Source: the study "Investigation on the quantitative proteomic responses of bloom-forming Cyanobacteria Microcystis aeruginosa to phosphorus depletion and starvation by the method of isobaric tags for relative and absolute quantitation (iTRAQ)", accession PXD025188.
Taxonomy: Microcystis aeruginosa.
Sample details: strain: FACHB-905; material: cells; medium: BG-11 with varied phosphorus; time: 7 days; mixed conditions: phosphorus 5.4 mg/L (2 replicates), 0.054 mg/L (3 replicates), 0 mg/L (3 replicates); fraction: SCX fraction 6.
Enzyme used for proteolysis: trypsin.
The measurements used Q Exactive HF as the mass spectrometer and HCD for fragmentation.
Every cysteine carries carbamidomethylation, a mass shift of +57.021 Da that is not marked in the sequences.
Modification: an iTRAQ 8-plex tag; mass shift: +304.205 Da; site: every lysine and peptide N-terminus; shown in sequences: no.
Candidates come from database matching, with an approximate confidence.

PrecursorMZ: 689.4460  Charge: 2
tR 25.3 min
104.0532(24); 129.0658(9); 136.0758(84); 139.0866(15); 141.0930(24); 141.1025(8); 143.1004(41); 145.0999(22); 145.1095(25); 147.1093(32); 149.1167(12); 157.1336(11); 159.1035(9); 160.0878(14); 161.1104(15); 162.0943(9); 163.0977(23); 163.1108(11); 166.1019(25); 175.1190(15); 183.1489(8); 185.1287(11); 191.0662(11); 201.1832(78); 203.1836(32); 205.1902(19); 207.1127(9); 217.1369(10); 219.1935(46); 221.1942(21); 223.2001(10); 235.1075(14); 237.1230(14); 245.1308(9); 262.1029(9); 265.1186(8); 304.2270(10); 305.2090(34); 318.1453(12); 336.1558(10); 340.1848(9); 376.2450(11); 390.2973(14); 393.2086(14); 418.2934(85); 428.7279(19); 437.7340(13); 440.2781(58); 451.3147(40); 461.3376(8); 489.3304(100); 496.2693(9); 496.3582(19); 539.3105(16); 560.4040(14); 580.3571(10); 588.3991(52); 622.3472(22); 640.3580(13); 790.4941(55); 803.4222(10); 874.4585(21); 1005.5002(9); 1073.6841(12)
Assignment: LAVPLQ[+0.9840]K
Probability correct: 0.98
Modifications: deamidation on Q6
Formula: C50[13C]14H112N14[15N]2O16
Precursor error: -5.7 ppm
Backbone bonds with an ion: 5 of 6
Protein: Carbamoyl phosphate synthase large chain (pyrA, B0JWX7)
Position in protein: 649-655
Order not fixed by the main ion series: P4-L5
Labelled peaks: 305.2090 is intact tag; 340.1848 is PLQ[+0.9840] internal; 390.2973 is a1; 418.2934 is b1; 451.3147 is y1; 461.3376 is a2; 489.3304 is b2; 560.4040 is a3; 580.3571 is y2; 588.3991 is b3; 790.4941 is y4